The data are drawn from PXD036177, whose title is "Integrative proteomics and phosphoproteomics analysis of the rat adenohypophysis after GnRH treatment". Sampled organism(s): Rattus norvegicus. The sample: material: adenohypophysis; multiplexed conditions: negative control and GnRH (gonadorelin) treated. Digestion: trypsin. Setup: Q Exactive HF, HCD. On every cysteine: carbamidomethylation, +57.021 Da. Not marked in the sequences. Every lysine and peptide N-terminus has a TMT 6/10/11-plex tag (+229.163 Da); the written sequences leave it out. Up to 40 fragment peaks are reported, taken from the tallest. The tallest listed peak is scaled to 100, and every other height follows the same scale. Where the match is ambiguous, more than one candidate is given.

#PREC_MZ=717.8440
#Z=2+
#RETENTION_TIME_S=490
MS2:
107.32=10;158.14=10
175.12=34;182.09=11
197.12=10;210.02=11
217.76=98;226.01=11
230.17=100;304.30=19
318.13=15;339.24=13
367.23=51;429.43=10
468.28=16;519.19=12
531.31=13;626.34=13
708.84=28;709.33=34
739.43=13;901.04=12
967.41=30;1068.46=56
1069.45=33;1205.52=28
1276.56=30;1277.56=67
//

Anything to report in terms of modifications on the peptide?
No, there is none to report.

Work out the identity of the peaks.
175.12 y_1
967.41 y_8
1068.46 y_9
367.23 b_1
468.28 b_2
626.34 b_4
739.43 b_5
318.13 y_2-17
339.24 a_1
708.84 prec-18(2+)
709.33 prec-17(2+)
230.17 cleaved tag

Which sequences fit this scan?
HTSALCNSCR
ID confidence: 99%
Next best: none

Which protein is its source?
Talin 1 (Tln1, G3V852), residues 1550 to 1559; the same sequence is also encoded elsewhere (other genes: 1).

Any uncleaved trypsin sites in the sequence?
Zero.

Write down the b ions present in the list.
b1, b2, b4 and b5.

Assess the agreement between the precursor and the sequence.
Since the calculated m/z is 717.8426, the error works out to +1.9 ppm.